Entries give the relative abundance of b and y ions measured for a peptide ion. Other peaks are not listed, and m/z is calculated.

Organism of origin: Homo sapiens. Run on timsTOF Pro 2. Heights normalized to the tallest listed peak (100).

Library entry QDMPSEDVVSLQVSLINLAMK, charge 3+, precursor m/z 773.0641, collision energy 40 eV
278.153;69 <y2>
349.190;44 <y3>
375.133;36 <b3>
445.262;18 <y8 2+>
462.274;25 <y4>
472.186;36 <b4>
558.826;13 <y10 2+>
559.218;24 <b5>
576.317;31 <y5>
688.261;24 <b6>
689.401;82 <y6>
708.418;62 <y13 2+>
802.486;89 <y7>
803.288;100 <b7>
889.518;48 <y8>
902.356;88 <b8>
972.030;31 <y18 2+>
988.586;78 <y9>
1001.424;30 <b9>
1088.456;16 <b10>
1116.645;16 <y10>
1201.541;39 <b11>
1229.729;34 <y11>
1316.761;27 <y12>
1415.829;23 <y13>
1628.784;4 <b15>

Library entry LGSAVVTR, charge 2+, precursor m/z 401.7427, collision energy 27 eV
258.145;17 <b3>
276.167;7 <y2>
329.182;19 <b4>
375.235;15 <y3>
428.250;10 <b5>
474.303;35 <y4>
545.341;40 <y5>
632.373;17 <y6>
689.394;100 <y7>

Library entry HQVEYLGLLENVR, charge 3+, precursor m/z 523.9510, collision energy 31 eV
266.125;29 <b2>
365.193;25 <b3>
388.230;32 <y3>
457.277;26 <y8 2+>
494.236;33 <b4>
517.273;79 <y4>
630.357;90 <y5>
657.299;57 <b5>
743.441;38 <y6>
770.383;36 <b6>
800.462;47 <y7>
827.405;100 <b7>
913.547;39 <y8>
940.489;18 <b8>

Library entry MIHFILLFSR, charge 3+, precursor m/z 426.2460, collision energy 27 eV
262.151;27 <y2>
382.191;28 <b3>
409.219;77 <y3>
522.303;33 <y4>
529.259;100 <b4>
635.388;37 <y5>
642.343;43 <b5>
748.472;25 <y6>
755.427;42 <b6>
895.540;6 <y7>